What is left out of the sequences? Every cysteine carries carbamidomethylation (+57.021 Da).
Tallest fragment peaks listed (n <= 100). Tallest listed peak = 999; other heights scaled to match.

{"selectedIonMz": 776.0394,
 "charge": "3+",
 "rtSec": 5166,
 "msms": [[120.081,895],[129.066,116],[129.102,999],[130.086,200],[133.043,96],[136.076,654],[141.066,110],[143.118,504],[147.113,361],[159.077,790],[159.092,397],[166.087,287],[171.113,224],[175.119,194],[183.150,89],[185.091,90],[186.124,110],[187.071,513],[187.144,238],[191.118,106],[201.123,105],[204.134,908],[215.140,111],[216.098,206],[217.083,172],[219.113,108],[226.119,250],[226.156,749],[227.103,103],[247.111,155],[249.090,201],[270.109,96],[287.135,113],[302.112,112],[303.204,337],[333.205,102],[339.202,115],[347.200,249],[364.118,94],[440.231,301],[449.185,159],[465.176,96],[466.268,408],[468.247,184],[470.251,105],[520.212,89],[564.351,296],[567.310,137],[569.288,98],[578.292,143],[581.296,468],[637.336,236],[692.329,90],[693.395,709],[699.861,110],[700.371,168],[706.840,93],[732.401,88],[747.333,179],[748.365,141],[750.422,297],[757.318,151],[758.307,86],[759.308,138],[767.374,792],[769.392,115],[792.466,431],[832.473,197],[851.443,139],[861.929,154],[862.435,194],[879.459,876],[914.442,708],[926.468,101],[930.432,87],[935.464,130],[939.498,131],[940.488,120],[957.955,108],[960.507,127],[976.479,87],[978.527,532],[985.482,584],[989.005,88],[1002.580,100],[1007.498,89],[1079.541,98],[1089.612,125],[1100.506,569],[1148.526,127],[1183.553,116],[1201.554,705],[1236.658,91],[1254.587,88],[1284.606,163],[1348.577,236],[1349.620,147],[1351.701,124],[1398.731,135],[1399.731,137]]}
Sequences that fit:
1) DAPKPQLEVM(ox)TDAFWDYVGK (firm, 99%)
Formula: C106H156N24O33S | Monoisotopic mass: 2325.0987 Da | Error: -1.0 ppm | Explained intensity: 69% | Bond coverage: 16 of 19 | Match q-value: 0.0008 | From protein: Apolipoprotein A-IV (A0A8C4DD04) | Species: Dicentrarchus labrax | Measured neutral mass: 2325.096 Da | Specificity: one end was not made by the enzyme | Order taken from the database: D1-A2, P3-K4, P5-Q6
Fragment ions: immonium F 120.081; y1-H2O 129.102; y1-NH3 130.086; immonium Y 136.076; y1 147.113; a2 159.077; immonium W 159.092; y2-H2O 186.124; b2 187.071; int AF-CO 191.118; y2 204.134; int TD 217.083; int AF 219.113; int PQ 226.119; int PK 226.156; int VM(ox) 247.111; int M(ox)T 249.090; int WD 302.112; y3 303.204; int PQL 339.202; int M(ox)TD 364.118; b8^2 440.231; int FWD 449.185; int WDY 465.176; y4 466.268; int PQLE 468.247; int PKPQL 564.351; int PQLEV 567.310; y5 581.296; b6 637.336; int PKPQLE 693.395; b13^2 706.840; b7-H2O 732.401; b7 750.422; y6 767.374; b8-NH3 862.435; b8 879.459; y7 914.442; y16^2 957.955; b9-H2O 960.507; b9 978.527; y8 985.482; y9 1100.506; y10-H2O 1183.553; y10 1201.554; y11 1348.577

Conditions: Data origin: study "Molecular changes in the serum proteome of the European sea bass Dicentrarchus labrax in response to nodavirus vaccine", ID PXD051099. This sample is of Dicentrarchus labrax origin. Experimental condition: material: blood serum. Digestion was done with trypsin. The instrument used was Orbitrap Exploris 480.